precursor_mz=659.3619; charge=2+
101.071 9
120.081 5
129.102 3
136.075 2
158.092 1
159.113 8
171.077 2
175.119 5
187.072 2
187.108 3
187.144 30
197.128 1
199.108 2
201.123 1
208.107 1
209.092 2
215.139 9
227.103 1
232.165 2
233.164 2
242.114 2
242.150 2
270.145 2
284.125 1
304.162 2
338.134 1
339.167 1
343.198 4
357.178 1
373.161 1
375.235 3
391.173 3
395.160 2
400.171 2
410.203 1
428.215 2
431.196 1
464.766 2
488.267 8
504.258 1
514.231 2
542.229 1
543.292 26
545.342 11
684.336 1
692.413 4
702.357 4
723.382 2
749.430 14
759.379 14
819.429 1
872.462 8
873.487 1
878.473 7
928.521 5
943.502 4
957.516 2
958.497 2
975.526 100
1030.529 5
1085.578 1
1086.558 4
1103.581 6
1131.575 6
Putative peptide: TLQPEGFGLTVR
ID confidence: confident
Other candidates: none in contention
Mods: none
Mass error: +0.3 ppm
Cleavages seen: 8 of 11
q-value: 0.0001
Assignments:
101.071 → imm Q
120.081 → imm F
158.092 → y(1)-NH3
175.119 → y(1)
187.072 → EG internal
187.144 → a(2)
197.128 → b(2)-H2O
199.108 → PE-CO internal
201.123 → TV internal
209.092 → PE-H2O internal
215.139 → b(2)
227.103 → PE internal
242.150 → LQ internal
284.125 → PEG internal
343.198 → b(3)
375.235 → y(3)
431.196 → PEGF internal
488.267 → y(9)(2+)
543.292 → y(10)-H2O(2+)
545.342 → y(5)
692.413 → y(6)
749.430 → y(7)
878.473 → y(8)
957.516 → y(9)-H2O
958.497 → y(9)-NH3
975.526 → y(9)
1085.578 → y(10)-H2O
1086.558 → y(10)-NH3
1103.581 → y(10)

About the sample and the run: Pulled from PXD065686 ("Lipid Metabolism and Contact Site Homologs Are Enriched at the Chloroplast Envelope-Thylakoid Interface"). Species of origin: Lathyrus oleraceus. Sample conditions: material: chloroplast membrane fraction; extract: sucrose gradient membrane fraction, in-gel tryptic digest. Digestion: trypsin. The measurements were made on Orbitrap Eclipse.